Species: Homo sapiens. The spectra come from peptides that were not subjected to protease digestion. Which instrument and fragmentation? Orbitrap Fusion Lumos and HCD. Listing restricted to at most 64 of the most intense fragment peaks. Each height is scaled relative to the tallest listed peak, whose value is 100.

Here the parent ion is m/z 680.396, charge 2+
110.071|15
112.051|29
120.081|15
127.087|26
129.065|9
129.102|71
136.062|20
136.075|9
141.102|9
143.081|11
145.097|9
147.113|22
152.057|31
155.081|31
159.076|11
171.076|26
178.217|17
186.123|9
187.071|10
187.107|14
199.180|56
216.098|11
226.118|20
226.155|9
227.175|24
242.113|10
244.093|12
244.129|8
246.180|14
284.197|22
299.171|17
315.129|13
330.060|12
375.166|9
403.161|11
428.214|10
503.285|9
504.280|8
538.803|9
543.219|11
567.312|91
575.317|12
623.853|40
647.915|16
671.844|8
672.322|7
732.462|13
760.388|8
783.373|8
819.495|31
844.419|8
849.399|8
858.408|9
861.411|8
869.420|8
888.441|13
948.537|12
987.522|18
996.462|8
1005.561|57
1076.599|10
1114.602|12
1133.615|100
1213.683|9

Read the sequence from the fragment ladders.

Charge 2+ and m/z 680.396 put the neutral mass of the precursor at 1358.777 Da.

y ladder as read from the C-terminus, with water plus a proton (19.018) as the base:
y1 147.113: +128.095 = K
y2 246.180: +99.067 = V
y 732.462: +486.282 = a stretch that the mass alone does not identify
y 819.495: +87.033 = S
y 948.537: +129.042 = E
y 1005.561: +57.024 = G
y 1076.599: +71.038 = A
y 1133.615: +57.016 = G
What is left from the last y ion to MH+: 226.17 = a gap consistent with L/I + L/I

Reading the b ions from the N-terminus, with a proton (1.007) as the start:
b2 227.175: +226.168 = a gap consistent with L/I + L/I
b3 284.197: +57.022 = G
b 1114.602: +830.405 = a stretch that the mass alone does not identify
b 1213.683: +99.081 = V
Interval from the last b ion to the full peptide (MH+ less H2O): 128.09 = K

So far the sequence reads <226.168>GAGES<486.282>VK, with masses in place of the unread parts.

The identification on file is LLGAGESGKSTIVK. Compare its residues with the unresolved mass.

LL weighs 226.168, for the gap of 226.168.
GKSTI weighs 486.280, for the gap of 486.282.
Calculated mass 1358.777 Da; observed 1358.777 Da.

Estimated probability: 0.99
Annotated peaks:
129.065 internal GA
129.102 y1-H2O
147.113 y1
159.076 internal GE-CO
186.123 internal GK
187.071 internal GE
199.180 a2
227.175 b2
246.180 y2
284.197 b3
299.171 internal LGAG
315.129 internal GAGE
503.285 y10^2
538.803 y11^2
567.312 y12^2
623.853 y13^2
732.462 y7
819.495 y8
948.537 y9
1005.561 y10
1076.599 y11
1114.602 b12
1133.615 y12
1213.683 b13